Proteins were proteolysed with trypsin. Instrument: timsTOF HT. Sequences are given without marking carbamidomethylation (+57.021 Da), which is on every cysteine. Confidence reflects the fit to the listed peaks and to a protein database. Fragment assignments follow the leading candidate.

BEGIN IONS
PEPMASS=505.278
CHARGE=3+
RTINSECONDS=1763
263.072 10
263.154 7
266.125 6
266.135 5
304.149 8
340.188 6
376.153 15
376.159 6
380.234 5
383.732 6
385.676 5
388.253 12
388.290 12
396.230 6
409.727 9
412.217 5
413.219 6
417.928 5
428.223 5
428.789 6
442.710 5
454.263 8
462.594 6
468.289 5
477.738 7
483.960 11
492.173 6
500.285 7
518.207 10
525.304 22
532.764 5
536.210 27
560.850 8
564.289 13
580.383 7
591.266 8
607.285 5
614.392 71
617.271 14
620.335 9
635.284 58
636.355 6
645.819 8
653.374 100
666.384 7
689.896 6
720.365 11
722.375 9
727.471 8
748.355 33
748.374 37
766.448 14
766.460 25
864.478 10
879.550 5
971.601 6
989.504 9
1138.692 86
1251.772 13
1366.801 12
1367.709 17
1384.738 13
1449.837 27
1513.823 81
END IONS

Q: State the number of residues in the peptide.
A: It has 13 residues.

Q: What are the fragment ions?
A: 263.072: b2, 340.188: int. IPE, 376.153: b3, 380.234: y10+++, 385.676: b7-NH3++, 388.290: y3, 417.928: y11+++, 525.304: int. PADKI, 560.850: y10-H2O++, 614.392: y5, 727.471: y6, 1138.692: y10, 1251.772: y11, 1366.801: y12, 1367.709: b12

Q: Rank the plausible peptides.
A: M[+15.9949]DIPADKIPELKK, confident